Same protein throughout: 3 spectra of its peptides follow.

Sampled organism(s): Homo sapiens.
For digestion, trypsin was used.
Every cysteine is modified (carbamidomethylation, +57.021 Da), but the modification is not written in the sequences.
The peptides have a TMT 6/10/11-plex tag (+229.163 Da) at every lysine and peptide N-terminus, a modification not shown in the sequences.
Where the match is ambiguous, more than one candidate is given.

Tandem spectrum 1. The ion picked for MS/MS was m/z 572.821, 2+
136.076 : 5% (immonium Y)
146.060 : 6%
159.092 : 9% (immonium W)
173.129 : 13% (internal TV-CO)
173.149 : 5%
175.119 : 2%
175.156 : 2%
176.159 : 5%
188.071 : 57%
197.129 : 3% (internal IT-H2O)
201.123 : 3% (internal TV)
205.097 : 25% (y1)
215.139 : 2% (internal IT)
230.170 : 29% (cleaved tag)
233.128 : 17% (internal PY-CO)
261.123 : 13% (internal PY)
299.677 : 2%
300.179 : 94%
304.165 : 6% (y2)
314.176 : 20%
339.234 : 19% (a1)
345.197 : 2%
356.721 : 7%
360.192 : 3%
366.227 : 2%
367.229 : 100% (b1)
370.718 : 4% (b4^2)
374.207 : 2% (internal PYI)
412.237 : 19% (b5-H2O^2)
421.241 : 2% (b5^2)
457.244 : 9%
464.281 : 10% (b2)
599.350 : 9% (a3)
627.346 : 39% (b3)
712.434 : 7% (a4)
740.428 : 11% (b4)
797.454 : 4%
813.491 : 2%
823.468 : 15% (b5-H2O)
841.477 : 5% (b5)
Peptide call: HPYITVW
P(correct): 99%
Alternative assignments: nothing close

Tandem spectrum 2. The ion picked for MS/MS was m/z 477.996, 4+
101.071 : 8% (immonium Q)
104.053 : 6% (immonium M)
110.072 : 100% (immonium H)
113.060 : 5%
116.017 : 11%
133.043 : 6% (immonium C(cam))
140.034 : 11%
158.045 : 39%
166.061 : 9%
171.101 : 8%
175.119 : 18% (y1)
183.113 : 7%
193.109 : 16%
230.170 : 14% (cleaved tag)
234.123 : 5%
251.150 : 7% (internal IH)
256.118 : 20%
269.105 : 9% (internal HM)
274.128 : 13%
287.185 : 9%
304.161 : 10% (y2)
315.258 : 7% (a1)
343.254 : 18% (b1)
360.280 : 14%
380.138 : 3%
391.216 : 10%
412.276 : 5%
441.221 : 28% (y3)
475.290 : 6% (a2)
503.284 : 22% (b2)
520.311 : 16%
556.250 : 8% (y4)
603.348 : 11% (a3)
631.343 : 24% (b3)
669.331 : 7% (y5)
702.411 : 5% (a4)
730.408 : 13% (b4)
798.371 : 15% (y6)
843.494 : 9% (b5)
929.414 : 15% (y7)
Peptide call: LCQVIHMELDHER
P(correct): 99%
Alternative assignments: nothing close

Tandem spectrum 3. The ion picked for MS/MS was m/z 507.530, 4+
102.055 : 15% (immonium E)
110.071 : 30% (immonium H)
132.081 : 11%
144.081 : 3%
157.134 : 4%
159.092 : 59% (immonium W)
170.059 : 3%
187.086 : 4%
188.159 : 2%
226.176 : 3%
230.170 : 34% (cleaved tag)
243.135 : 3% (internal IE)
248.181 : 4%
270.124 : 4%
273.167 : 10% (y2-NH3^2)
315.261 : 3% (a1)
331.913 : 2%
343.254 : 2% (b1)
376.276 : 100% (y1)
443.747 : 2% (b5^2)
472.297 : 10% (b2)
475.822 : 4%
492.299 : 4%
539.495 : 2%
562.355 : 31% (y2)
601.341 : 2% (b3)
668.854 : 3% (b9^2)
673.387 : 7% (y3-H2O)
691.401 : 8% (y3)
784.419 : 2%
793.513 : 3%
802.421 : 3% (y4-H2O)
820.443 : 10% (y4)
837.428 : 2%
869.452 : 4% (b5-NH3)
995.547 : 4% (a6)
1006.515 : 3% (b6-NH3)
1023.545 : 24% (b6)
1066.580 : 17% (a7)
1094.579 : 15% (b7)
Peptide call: LEEREHAIEEWK
P(correct): 99%
Alternative assignments: nothing close

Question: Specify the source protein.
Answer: Mitogen-activated protein kinase 9 (MAPK9, P45984).

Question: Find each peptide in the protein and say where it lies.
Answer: LCQVIHMELDHER (115-127), HPYITVW (318-324), LEEREHAIEEWK (342-353).

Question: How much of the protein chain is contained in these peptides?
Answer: In residues: 32 of 424, or 8%.